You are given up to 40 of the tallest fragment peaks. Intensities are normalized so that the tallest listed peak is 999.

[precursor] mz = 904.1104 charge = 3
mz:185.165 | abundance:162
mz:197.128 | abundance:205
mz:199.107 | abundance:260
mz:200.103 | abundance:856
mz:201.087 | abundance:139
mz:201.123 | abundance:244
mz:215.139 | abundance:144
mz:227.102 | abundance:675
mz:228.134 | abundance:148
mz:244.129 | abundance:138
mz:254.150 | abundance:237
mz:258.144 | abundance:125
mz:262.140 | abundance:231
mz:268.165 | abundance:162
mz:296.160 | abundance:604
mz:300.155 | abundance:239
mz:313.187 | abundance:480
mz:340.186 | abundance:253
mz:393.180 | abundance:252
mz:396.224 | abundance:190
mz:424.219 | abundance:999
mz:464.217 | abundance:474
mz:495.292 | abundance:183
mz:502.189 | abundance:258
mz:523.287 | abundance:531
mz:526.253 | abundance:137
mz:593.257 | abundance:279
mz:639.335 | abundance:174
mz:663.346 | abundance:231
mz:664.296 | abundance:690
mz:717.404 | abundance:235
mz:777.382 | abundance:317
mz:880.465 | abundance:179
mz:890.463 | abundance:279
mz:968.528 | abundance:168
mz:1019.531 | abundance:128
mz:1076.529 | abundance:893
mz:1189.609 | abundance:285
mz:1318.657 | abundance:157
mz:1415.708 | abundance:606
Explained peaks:
a2	197.128
int(PE-CO)	199.107
int(AQ)	200.103
int(AE)	201.087
int(IS)	201.123
int(TI)	215.139
int(PE)	227.102
int(QV)	228.134
y2-H2O	244.129
int(VGT)	258.144
y2	262.140
a3	268.165
b3	296.160
int(EIG)	300.155
int(IAQ)	313.187
int(PEI)	340.186
y3	393.180
a4	396.224
b4	424.219
y4	464.217
a5	495.292
b5	523.287
int(PEIGE)	526.253
y5	593.257
int(PEIGEL)	639.335
b7-H2O	663.346
y6	664.296
y7	777.382
y8	890.463
y10	1076.529
y11	1189.609
y12	1318.657
y13	1415.708
Best candidate: (-18.01)-EIAQVGTISANNDPEIGELIAEAMDK 75%
Observed mass: 2709.309 Da

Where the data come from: The sample was taken from Chlorobaculum tepidum TLS. Sample details: material: whole cell lysate; time: 20 hours post incubation. Digest: trypsin. How were the ions fragmented? By HCD.